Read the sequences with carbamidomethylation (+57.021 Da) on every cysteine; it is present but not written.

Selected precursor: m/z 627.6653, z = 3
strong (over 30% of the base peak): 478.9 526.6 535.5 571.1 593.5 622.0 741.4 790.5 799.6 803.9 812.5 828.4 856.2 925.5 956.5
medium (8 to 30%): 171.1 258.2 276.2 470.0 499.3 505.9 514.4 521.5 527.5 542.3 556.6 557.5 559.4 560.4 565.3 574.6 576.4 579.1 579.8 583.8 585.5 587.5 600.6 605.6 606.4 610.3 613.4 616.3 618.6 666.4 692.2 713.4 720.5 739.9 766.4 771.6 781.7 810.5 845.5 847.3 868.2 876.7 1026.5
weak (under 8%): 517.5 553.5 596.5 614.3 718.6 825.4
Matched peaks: 812.5 is y7, 622.0 is parent-H2O^3, 856.2 is y14^2, 535.5 is b9^2, 803.9 is b14^2, 828.4 is b7, 571.1 is b10^2 or y14^3, 925.5 is y8, 741.4 is y6, 478.9 is b8^2, 956.5 is b8, 868.2 is b15^2, 618.6 is b11-H2O^2, 610.3 is y5-H2O, 713.4 is b6 or y12^2, 499.3 is y4, 692.2 is b12^2, 810.5 is b7-H2O, 171.1 is b2, 258.2 is y2-NH3
Candidate: IGREEQDKLALESHQK - 0.99
Modified residues: none
Precursor error: -0.6 ppm
Neutral mass: 1879.974 Da
Residues the ladder does not order: I1-G2, R3-D7, L11-E12, S13-H14

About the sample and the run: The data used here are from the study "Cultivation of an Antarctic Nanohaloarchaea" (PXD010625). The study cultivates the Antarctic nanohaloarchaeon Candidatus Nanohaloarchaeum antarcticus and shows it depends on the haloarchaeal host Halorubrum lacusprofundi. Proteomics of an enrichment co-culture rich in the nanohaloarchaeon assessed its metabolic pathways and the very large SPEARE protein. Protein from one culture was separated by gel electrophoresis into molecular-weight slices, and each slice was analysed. Recorded for this sample: run type: fraction series; organism: Candidatus Nanohaloarchaeum antarcticus with Halorubrum lacusprofundi (enrichment co-culture); material: cells (whole cell protein extract); extract: SDS-PAGE gel slice, in-gel trypsin digest; fraction: gel slice below 52 kDa. The proteins were cleaved with trypsin. Spectra from Orbitrap Fusion Lumos. MS2 resolution: low (0.5 m/z tolerance).